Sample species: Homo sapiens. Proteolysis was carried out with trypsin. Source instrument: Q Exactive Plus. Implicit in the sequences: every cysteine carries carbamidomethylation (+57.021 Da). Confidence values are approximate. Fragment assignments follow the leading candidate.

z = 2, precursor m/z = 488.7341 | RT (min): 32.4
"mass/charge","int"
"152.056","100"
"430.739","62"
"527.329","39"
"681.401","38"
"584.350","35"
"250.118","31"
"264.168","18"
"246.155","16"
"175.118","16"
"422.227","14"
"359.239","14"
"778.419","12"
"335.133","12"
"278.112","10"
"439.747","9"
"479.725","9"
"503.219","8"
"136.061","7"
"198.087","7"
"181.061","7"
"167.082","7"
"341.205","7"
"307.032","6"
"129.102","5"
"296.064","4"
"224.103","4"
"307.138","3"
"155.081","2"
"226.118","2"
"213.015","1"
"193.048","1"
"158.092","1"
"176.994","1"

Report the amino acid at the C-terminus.
Residue: arginine (R).

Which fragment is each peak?
y1+ +R 175.12 | y2+ +A 246.16 | y3+ +L 359.24 | y5+ +PA 527.33 | y5++ 264.17 | y6+ +G 584.35 | y7+ +P 681.40 | y7++ 341.21 | b2+ +QS(+79.97) 296.06 | y1-NH3+ 158.09 | b2-H3PO4+ 198.09 | precursor-H3PO4++ 439.75 | precursor-H2O++ 479.73 | PG internal 155.08 | GPA internal 226.12

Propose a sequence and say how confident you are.
QS(+79.97)PGPALAR 99%

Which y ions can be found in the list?
y1, y2, y3, y5, y6 and y7.